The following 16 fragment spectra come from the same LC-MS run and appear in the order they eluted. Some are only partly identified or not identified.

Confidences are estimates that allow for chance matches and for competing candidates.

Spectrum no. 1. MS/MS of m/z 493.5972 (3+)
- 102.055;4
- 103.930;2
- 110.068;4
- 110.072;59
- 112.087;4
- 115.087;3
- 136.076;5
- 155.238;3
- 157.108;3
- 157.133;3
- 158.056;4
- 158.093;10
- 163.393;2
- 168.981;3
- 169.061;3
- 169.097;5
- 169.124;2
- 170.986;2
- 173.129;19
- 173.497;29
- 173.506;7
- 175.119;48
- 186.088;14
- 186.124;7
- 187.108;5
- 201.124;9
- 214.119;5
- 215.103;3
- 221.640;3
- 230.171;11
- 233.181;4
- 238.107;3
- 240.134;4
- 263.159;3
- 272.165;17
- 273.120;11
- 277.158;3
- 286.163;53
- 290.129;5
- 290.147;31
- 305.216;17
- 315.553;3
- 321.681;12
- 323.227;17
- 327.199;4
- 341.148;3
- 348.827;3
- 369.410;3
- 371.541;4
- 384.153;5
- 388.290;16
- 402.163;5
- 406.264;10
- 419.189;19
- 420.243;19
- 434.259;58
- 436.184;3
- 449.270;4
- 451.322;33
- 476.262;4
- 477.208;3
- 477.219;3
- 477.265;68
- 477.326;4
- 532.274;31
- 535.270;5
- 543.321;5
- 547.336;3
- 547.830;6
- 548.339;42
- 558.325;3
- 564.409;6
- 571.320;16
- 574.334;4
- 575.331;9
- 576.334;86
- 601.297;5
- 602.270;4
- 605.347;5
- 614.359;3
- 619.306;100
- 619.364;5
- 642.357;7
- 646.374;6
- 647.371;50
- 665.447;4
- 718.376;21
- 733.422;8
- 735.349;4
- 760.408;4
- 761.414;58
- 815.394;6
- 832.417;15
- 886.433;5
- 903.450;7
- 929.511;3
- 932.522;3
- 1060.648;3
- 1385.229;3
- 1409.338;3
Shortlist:
1. (tmtpro)-DGVANVSIEDR, 99%
Labelled peaks: {"175.119": "y(1)", "290.147": "y(2)", "419.189": "y(3)", "532.274": "y(4)", "619.306": "y(5)", "718.376": "y(6)", "832.417": "y(7)", "903.450": "y(8)", "420.243": "b(1)", "477.265": "b(2)", "576.334": "b(3)", "647.371": "b(4)", "761.414": "b(5)", "157.108": "y(1)-H2O", "158.093": "y(1)-NH3", "273.120": "y(2)-NH3", "402.163": "y(3)-NH3", "601.297": "y(5)-H2O", "815.394": "y(7)-NH3", "886.433": "y(8)-NH3", "558.325": "b(3)-H2O", "929.511": "b(7)-H2O", "449.270": "a(2)", "548.339": "a(3)", "733.422": "a(5)", "169.097": "int(VS-H2O)", "173.129": "int(SI-CO)", "186.088": "int(AN)", "186.124": "int(NV-CO)", "187.108": "int(VS)", "201.124": "int(SI)", "214.119": "int(NV)", "102.055": "immonium E", "112.087": "immonium R-NH3", "305.216": "tag ion"}

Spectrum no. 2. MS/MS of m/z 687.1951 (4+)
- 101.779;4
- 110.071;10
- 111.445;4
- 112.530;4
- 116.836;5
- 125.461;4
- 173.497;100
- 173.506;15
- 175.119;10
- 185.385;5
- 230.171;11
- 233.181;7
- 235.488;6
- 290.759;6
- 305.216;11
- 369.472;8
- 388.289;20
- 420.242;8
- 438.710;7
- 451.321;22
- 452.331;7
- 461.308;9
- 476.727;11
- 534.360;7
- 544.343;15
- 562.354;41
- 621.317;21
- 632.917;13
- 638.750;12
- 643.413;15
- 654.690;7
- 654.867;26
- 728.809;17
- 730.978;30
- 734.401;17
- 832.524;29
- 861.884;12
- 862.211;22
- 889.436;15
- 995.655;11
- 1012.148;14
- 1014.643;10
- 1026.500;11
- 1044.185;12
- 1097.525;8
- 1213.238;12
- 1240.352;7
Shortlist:
1. (ac)-SK(tmtpro)PPPK(tmtpro)PVK(tmtpro)PGQVK(tmtpro), 99%
Labelled peaks: {"451.321": "y(1)", "832.524": "y(5)", "632.917": "y(6) 2+", "730.978": "y(8) 2+", "995.655": "y(10) 2+", "1044.185": "y(11) 2+", "728.809": "y(12) 3+", "562.354": "b(2)", "643.413": "b(6) 2+", "638.750": "b(9) 3+", "544.343": "b(2)-H2O", "534.360": "a(2)", "305.216": "tag ion"}

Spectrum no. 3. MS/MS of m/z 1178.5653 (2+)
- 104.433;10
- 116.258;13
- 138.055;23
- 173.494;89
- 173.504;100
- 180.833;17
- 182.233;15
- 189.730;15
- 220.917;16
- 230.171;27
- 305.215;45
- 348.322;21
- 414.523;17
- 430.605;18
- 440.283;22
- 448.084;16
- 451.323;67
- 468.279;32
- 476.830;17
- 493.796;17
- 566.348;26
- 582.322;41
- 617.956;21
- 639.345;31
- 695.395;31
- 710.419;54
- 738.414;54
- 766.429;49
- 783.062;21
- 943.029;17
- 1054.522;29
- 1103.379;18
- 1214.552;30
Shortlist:
1. (tmtpro)-YNGVFQEC(cam)C(cam)QAEDK(tmtpro), 99%
Labelled peaks: {"451.323": "y(1)", "566.348": "y(2)", "695.395": "y(3)", "766.429": "y(4)", "1054.522": "y(6)", "1214.552": "y(7)", "468.279": "b(1)", "582.322": "b(2)", "639.345": "b(3)", "738.414": "b(4)", "440.283": "a(1)", "710.419": "a(4)", "305.215": "tag ion"}

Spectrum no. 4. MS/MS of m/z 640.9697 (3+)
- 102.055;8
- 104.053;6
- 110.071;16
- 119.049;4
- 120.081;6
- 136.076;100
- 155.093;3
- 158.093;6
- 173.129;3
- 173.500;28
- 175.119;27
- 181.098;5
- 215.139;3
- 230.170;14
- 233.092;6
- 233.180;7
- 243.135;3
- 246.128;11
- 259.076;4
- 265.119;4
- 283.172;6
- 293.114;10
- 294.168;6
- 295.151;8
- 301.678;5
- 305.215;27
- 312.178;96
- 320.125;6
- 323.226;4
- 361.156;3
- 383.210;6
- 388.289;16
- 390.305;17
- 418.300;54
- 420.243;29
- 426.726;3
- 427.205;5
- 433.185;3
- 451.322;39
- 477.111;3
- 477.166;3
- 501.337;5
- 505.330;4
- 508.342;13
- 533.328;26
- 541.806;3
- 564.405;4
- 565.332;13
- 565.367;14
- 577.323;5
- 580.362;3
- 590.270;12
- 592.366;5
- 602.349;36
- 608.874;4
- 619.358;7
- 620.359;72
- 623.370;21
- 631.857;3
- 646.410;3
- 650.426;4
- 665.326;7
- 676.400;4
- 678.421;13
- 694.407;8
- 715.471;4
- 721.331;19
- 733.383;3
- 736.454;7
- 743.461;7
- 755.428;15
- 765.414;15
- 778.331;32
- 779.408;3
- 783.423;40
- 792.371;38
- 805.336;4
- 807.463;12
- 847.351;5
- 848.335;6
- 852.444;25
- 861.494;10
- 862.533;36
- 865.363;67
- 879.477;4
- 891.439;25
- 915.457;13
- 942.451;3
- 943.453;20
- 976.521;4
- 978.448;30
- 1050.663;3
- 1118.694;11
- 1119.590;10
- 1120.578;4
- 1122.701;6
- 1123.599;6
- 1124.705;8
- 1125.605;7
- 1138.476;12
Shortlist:
1. (tmtpro)-DLSYC(cam)LSGMYDHR, 99%
Labelled peaks: {"175.119": "y(1)", "312.178": "y(2)", "427.205": "y(3)", "590.270": "y(4)", "361.156": "y(5) 2+", "778.331": "y(6)", "865.363": "y(7)", "433.185": "y(7) 2+", "978.448": "y(8)", "1138.476": "y(9)", "420.243": "b(1)", "533.328": "b(2)", "620.359": "b(3)", "783.423": "b(4)", "943.453": "b(5)", "158.093": "y(1)-NH3", "294.168": "y(2)-H2O", "295.151": "y(2)-NH3", "847.351": "y(7)-H2O", "848.335": "y(7)-NH3", "602.349": "b(3)-H2O", "765.414": "b(4)-H2O", "505.330": "a(2)", "592.366": "a(3)", "755.428": "a(4)", "915.457": "a(5)", "104.053": "immonium M", "110.071": "immonium H", "136.076": "immonium Y", "305.215": "tag ion"}

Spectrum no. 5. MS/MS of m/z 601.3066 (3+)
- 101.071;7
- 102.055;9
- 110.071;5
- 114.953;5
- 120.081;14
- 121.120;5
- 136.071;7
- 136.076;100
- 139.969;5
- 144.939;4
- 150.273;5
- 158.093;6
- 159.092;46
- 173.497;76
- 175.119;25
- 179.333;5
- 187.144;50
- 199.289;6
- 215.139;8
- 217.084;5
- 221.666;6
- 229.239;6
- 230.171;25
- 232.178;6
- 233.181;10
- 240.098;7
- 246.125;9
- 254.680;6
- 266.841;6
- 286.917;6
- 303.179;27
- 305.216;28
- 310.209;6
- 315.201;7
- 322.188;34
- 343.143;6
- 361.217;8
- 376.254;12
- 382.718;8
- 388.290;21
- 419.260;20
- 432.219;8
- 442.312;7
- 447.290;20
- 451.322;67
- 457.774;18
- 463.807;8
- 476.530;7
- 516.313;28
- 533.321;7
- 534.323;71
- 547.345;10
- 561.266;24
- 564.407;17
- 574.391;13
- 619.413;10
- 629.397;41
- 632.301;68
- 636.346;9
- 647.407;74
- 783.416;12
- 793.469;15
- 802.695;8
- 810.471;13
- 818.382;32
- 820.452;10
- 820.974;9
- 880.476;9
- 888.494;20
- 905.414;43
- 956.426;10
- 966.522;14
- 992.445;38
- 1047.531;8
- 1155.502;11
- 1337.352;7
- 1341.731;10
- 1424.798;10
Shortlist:
1. (tmtpro)-AASIYSSWAEEQR, 99%
Labelled peaks: {"175.119": "y(1)", "303.179": "y(2)", "432.219": "y(3)", "561.266": "y(4)", "632.301": "y(5)", "818.382": "y(6)", "905.414": "y(7)", "992.445": "y(8)", "1155.502": "y(9)", "376.254": "b(1)", "447.290": "b(2)", "534.323": "b(3)", "647.407": "b(4)", "810.471": "b(5)", "158.093": "y(1)-NH3", "516.313": "b(3)-H2O", "629.397": "b(4)-H2O", "966.522": "b(7)-H2O", "619.413": "a(4)", "101.071": "immonium Q", "102.055": "immonium E", "136.076": "immonium Y", "159.092": "immonium W", "305.216": "tag ion"}

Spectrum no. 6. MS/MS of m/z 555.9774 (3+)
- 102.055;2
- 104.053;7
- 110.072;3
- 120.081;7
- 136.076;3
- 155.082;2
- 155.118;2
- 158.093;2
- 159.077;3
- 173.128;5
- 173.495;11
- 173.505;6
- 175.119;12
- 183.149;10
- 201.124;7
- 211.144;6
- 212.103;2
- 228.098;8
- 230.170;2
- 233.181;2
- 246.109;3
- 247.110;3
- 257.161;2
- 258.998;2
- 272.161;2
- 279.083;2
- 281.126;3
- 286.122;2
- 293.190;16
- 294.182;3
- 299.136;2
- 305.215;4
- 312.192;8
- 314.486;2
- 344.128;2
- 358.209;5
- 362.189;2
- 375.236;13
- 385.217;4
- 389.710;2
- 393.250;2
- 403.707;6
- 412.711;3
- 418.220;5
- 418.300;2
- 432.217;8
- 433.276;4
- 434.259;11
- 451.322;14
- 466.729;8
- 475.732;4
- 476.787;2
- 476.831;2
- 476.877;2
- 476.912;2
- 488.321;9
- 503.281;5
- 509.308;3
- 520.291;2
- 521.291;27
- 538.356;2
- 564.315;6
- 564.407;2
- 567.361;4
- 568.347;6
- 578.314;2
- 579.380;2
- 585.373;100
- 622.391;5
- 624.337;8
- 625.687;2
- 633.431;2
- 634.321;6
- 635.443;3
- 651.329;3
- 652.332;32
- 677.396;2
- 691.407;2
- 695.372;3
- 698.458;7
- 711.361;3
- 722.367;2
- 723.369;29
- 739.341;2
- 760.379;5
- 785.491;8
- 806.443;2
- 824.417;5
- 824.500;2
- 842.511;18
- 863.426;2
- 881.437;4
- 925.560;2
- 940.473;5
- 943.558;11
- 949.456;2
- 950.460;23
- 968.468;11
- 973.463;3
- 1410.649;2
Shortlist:
1. (tmtpro)-ESMATGSIPITVR, 99%
Labelled peaks: {"175.119": "y(1)", "375.236": "y(3)", "488.321": "y(4)", "585.373": "y(5)", "293.190": "y(5) 2+", "698.458": "y(6)", "785.491": "y(7)", "393.250": "y(7) 2+", "842.511": "y(8)", "943.558": "y(9)", "434.259": "b(1)", "521.291": "b(2)", "652.332": "b(3)", "723.369": "b(4)", "824.417": "b(5)", "881.437": "b(6)", "968.468": "b(7)", "158.093": "y(1)-NH3", "257.161": "y(2)-NH3", "358.209": "y(3)-NH3", "567.361": "y(5)-H2O", "568.347": "y(5)-NH3", "824.500": "y(8)-H2O", "564.315": "y(11)-H2O 2+", "503.281": "b(2)-H2O", "634.321": "b(3)-H2O", "863.426": "b(6)-H2O", "950.460": "b(7)-H2O", "624.337": "a(3)", "695.372": "a(4)", "940.473": "a(7)", "159.077": "int(TG)", "173.128": "int(SI-CO)", "183.149": "int(IP-CO)", "201.124": "int(SI)", "211.144": "int(IP)", "228.098": "int(TGS-H2O)", "246.109": "int(TGS)", "294.182": "int(PIT-H2O)", "312.192": "int(PIT)", "102.055": "immonium E", "104.053": "immonium M", "305.215": "tag ion"}

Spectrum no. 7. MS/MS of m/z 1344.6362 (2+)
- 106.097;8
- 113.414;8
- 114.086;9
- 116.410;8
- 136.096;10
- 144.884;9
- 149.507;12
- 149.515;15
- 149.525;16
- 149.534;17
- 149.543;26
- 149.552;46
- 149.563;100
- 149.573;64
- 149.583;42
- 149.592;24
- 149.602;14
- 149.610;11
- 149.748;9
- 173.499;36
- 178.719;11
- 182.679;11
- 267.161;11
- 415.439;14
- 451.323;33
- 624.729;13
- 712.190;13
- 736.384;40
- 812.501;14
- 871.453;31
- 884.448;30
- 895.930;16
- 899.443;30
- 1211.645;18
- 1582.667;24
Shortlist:
1. (tmtpro)-ESTNYPGDYTLC(cam)VSC(cam)EGK(tmtpro), 60%
Labelled peaks: {"451.323": "y(1)", "884.448": "y(5)", "736.384": "b(4)", "899.443": "b(5)", "871.453": "a(5)"}

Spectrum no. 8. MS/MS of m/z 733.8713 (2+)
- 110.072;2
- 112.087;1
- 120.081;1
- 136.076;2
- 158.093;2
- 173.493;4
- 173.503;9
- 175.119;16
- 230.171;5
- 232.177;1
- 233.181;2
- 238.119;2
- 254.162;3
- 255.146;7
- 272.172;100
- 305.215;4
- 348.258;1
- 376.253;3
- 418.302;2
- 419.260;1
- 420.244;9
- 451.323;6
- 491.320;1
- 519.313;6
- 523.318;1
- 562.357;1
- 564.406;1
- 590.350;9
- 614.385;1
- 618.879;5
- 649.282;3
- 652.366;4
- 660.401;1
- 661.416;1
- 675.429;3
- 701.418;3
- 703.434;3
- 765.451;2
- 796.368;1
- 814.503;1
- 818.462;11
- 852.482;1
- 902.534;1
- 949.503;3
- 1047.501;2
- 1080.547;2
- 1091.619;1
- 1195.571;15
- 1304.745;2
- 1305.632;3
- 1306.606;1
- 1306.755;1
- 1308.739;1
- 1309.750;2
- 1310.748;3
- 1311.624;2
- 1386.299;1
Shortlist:
1. (tmtpro)-DVAIDMMDPR, 99%
Labelled peaks: {"175.119": "y(1)", "272.172": "y(2)", "649.282": "y(5)", "1047.501": "y(9)", "420.244": "b(1)", "519.313": "b(2)", "590.350": "b(3)", "703.434": "b(4)", "818.462": "b(5)", "949.503": "b(6)", "1080.547": "b(7)", "1195.571": "b(8)", "158.093": "y(1)-NH3", "254.162": "y(2)-H2O", "255.146": "y(2)-NH3", "491.320": "a(2)", "562.357": "a(3)", "112.087": "immonium R-NH3", "305.215": "tag ion"}

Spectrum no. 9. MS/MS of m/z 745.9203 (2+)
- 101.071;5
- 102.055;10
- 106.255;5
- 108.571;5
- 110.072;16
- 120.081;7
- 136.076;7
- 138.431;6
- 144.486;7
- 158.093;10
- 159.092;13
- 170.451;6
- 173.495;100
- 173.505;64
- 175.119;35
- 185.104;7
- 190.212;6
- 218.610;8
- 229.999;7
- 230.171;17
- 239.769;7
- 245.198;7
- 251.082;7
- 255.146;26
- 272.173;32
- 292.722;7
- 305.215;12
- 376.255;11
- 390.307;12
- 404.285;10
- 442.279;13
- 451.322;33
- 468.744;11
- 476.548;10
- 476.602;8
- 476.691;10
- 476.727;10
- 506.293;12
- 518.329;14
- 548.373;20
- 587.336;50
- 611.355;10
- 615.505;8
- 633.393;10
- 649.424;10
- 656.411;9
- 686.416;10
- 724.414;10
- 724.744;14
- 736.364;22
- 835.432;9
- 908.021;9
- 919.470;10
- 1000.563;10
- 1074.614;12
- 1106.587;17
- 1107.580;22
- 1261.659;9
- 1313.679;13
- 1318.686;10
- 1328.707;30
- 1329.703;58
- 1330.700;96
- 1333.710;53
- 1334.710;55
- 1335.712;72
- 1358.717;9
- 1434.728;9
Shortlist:
1. (tmtpro)-GEMNVTLGIPR, 90%
Labelled peaks: {"175.119": "y(1)", "272.173": "y(2)", "442.279": "y(4)", "656.411": "y(6)", "1000.563": "y(9)", "736.364": "b(4)", "835.432": "b(5)", "1106.587": "b(8)", "158.093": "y(1)-NH3", "255.146": "y(2)-NH3", "102.055": "immonium E", "305.215": "tag ion"}

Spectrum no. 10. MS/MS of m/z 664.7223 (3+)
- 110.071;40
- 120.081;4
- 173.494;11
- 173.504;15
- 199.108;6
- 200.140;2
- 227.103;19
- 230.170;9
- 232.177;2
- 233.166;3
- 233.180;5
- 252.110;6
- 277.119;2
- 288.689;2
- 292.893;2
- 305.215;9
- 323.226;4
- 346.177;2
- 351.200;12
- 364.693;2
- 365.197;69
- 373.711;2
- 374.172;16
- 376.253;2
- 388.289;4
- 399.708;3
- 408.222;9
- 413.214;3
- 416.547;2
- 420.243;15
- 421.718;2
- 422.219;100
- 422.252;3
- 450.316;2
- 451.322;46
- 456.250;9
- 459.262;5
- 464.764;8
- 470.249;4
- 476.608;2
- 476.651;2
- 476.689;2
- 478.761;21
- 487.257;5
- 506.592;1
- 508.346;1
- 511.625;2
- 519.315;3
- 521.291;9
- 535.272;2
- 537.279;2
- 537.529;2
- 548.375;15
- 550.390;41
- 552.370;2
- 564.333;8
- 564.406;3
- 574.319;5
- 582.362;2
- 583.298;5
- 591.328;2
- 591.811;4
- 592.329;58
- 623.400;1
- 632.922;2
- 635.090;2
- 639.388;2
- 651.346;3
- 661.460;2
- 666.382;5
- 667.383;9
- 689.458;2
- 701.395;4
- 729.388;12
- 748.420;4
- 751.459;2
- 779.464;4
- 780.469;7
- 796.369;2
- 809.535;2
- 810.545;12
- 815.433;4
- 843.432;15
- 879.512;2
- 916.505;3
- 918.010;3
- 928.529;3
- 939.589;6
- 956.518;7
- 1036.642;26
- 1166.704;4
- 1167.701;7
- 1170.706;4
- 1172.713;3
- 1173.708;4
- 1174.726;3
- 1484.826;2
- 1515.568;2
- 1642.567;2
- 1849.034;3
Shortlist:
1. (tmtpro)-DTAHNLPEFIVK(tmtpro), 99%
Labelled peaks: {"451.322": "y(1)", "550.390": "y(2)", "810.545": "y(4)", "939.589": "y(5)", "1036.642": "y(6)", "420.243": "b(1)", "521.291": "b(2)", "592.329": "b(3)", "729.388": "b(4)", "365.197": "b(4) 2+", "843.432": "b(5)", "422.219": "b(5) 2+", "956.518": "b(6)", "478.761": "b(6) 2+", "591.811": "b(8) 2+", "574.319": "b(3)-H2O", "413.214": "b(5)-H2O 2+", "470.249": "b(6)-NH3 2+", "583.298": "b(8)-NH3 2+", "564.333": "a(3)", "701.395": "a(4)", "815.433": "a(5)", "199.108": "int(PE-CO)", "227.103": "int(PE)", "252.110": "int(HN)", "277.119": "int(EF)", "374.172": "int(PEF)", "487.257": "int(LPEF)", "110.071": "immonium H", "120.081": "immonium F", "305.215": "tag ion"}

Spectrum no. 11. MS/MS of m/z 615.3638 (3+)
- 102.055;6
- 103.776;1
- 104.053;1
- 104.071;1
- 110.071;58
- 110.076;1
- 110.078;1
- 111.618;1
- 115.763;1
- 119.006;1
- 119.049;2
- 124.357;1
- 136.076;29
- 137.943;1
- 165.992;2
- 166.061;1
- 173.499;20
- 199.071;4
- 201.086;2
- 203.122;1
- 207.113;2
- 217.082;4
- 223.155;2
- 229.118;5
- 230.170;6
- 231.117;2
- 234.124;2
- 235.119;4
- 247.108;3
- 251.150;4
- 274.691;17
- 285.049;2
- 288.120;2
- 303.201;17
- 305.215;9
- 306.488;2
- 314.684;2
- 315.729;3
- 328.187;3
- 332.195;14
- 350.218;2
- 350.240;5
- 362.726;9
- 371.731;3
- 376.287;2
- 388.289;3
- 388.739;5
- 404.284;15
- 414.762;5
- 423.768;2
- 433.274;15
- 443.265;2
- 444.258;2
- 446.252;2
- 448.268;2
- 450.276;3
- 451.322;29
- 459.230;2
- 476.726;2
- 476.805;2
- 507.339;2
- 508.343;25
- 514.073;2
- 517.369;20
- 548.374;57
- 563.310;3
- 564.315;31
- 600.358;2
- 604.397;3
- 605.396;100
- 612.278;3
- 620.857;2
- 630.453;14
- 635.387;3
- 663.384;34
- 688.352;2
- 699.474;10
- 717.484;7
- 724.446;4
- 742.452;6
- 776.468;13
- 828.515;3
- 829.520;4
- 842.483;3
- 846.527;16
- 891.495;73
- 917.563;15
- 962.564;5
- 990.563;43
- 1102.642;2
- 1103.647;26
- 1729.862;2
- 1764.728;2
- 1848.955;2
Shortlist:
1. (tmtpro)-VILSEAYTDPK(tmtpro), 99%
Labelled peaks: {"451.322": "y(1)", "548.374": "y(2)", "274.691": "y(2) 2+", "404.284": "b(1)", "517.369": "b(2)", "630.453": "b(3)", "717.484": "b(4)", "846.527": "b(5)", "917.563": "b(6)", "699.474": "b(4)-H2O", "828.515": "b(5)-H2O", "376.287": "a(1)", "288.120": "int(SEA)", "102.055": "immonium E", "136.076": "immonium Y", "305.215": "tag ion"}
Likely also present: (tmtpro)-QMVIDVLHPGK(tmtpro) (3+), giving y(2) 508.343, b(2) 564.315, y(3) 605.396, b(3) 663.384, y(4) 742.452, b(4) 776.468, b(5) 891.495, b(6) 990.563, b(7) 1103.647

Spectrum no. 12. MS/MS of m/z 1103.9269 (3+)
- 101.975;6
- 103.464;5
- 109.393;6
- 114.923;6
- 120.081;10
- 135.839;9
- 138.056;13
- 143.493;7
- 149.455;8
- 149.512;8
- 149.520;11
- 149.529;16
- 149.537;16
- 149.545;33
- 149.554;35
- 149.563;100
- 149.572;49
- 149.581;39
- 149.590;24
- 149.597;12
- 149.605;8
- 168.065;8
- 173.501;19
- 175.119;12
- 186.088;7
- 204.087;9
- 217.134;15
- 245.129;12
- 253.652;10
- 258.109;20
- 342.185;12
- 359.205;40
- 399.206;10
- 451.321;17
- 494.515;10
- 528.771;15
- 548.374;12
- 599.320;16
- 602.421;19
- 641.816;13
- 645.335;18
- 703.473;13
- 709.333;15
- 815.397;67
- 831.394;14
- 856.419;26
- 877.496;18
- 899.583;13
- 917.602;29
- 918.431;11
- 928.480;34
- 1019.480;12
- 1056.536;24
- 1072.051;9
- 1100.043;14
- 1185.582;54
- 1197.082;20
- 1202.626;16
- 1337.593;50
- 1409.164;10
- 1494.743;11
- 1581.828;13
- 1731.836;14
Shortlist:
1. (tmtpro)-ALLTITPPPPC(cam)LPEESSPSQETLSTALR, 90%
Labelled peaks: {"175.119": "y(1)", "1202.626": "y(11)", "645.335": "y(12) 2+", "1731.836": "y(16)", "1100.043": "y(20) 2+", "1197.082": "y(22) 2+", "602.421": "b(3)", "703.473": "b(4)", "917.602": "b(6)", "899.583": "b(6)-H2O"}

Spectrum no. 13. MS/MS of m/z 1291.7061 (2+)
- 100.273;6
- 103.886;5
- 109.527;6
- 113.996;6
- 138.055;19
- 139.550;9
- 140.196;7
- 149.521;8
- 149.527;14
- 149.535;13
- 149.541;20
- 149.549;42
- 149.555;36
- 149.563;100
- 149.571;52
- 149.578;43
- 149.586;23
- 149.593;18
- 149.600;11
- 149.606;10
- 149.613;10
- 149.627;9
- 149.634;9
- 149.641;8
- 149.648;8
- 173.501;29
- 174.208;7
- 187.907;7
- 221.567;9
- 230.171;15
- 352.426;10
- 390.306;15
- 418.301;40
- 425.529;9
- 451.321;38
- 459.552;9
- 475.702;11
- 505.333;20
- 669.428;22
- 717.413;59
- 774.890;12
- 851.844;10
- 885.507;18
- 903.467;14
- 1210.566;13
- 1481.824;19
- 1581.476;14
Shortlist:
1. (tmtpro)-LSPDPWTPETGLVTDAFK(tmtpro), 90%
Labelled peaks: {"451.321": "y(1)", "669.428": "y(3)", "885.507": "y(5)", "1481.824": "y(11)", "418.301": "b(1)", "505.333": "b(2)", "717.413": "b(4)", "390.306": "a(1)"}

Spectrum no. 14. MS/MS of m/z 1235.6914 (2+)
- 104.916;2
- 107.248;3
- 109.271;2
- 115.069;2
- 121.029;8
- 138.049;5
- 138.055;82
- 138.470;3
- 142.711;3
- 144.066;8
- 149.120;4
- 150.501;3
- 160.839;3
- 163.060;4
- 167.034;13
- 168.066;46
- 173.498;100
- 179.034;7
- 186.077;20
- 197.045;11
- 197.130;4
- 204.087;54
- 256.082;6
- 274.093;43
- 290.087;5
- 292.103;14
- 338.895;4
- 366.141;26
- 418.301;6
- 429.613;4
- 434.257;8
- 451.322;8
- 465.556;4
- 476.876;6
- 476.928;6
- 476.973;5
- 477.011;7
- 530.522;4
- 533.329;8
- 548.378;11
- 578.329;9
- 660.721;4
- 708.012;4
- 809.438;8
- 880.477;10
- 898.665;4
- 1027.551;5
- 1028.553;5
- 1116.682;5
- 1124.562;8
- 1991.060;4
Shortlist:
1. (tmtpro)-EVFEAFPETPINIDIK(tmtpro), 90%
Labelled peaks: {"451.322": "y(1)", "1116.682": "y(7)", "434.257": "b(1)", "533.329": "b(2)", "809.438": "b(4)", "880.477": "b(5)", "1027.551": "b(6)", "1028.553": "b(6) isotope"}

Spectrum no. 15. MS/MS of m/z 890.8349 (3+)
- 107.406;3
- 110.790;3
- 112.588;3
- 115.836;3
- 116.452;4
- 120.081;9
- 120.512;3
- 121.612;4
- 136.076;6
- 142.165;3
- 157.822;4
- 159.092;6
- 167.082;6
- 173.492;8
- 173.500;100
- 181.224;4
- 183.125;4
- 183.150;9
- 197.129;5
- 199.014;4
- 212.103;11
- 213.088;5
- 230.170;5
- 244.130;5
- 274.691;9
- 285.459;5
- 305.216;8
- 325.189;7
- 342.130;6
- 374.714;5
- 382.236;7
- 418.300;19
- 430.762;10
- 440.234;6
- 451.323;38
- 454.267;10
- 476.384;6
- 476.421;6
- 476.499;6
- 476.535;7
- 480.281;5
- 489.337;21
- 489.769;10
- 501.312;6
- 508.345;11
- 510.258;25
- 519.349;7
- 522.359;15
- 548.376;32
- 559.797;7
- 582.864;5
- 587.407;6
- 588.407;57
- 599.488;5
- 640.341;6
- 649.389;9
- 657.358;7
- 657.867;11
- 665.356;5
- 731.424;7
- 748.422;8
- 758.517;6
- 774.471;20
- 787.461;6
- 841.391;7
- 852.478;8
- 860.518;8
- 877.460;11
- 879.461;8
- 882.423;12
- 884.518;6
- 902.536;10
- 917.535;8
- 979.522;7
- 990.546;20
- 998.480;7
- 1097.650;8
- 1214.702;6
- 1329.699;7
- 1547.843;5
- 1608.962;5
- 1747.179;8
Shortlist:
1. (tmtpro)-LAVPPSLDVSADWLQPEPK(tmtpro), 90%
Labelled peaks: {"451.323": "y(1)", "548.376": "y(2)", "274.691": "y(2) 2+", "774.471": "y(4)", "902.536": "y(5)", "418.300": "b(1)", "489.337": "b(2)", "588.407": "b(3)", "1097.650": "b(8)", "884.518": "y(5)-H2O", "510.258": "int(PPSLD)", "159.092": "immonium W", "305.216": "tag ion"}

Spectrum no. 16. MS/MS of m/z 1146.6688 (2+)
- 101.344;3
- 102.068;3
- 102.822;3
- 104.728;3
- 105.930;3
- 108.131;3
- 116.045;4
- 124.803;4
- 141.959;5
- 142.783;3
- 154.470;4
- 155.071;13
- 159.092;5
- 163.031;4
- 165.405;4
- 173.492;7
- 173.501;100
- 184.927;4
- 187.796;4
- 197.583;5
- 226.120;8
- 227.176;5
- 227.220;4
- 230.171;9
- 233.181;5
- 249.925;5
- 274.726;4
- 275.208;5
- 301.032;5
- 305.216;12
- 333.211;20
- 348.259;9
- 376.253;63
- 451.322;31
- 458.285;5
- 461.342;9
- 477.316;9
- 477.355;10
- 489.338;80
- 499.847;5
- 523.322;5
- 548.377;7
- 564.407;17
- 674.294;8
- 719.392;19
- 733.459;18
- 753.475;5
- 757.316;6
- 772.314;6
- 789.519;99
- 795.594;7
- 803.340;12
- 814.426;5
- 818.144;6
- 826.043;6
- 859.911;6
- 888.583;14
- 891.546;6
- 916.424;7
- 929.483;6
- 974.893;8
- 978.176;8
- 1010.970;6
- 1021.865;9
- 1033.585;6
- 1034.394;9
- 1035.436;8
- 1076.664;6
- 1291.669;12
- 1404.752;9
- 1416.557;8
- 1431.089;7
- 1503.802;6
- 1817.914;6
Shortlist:
1. (tmtpro)-ALPFWNEEIVPQIK(tmtpro), 99%
Labelled peaks: {"451.322": "y(1)", "564.407": "y(2)", "789.519": "y(4)", "888.583": "y(5)", "376.253": "b(1)", "489.338": "b(2)", "733.459": "b(4)", "1033.585": "b(6)", "1291.669": "b(8)", "1404.752": "b(9)", "348.259": "a(1)", "461.342": "a(2)", "226.120": "int(PQ)", "674.294": "int(PFWNE)", "803.340": "int(PFWNEE)", "159.092": "immonium W", "305.216": "tag ion"}

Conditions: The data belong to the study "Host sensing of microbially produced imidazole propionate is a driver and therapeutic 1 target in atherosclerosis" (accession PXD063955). Species: Mus musculus. Enzyme: trypsin. The instrument was Orbitrap Fusion, and the fragmentation method was HCD.